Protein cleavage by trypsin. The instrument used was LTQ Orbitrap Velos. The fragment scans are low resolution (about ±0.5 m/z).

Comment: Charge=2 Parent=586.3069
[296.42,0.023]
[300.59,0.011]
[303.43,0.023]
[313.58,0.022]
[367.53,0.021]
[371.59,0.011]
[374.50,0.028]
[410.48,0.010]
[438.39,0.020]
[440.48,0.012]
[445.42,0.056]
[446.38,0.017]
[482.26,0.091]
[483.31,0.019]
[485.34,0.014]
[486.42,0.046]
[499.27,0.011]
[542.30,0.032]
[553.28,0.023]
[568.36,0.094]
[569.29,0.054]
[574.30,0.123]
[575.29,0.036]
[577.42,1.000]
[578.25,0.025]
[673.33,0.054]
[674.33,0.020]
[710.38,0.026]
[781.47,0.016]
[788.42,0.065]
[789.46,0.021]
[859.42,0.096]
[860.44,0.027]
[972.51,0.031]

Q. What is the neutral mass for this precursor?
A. Result 1170.599 Da; calc: (m/z − 1.00728) × 2.

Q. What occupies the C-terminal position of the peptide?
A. Arginine, i.e. R.

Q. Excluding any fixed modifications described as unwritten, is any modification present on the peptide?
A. No, nothing to report.

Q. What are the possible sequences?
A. QAIADVEAAQR
Match probability: 0.99

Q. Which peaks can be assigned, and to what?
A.
303.43 y2
445.42 y4
446.38 y4 M+1
482.26 b5-NH3
483.31 b5-NH3 M+1
499.27 b5
574.30 y5
575.29 y5 M+1
577.42 precursor-H2O^2
673.33 y6
674.33 y6 M+1
710.38 b7-NH3
788.42 y7
789.46 y7 M+1
859.42 y8
860.44 y8 M+1
972.51 y9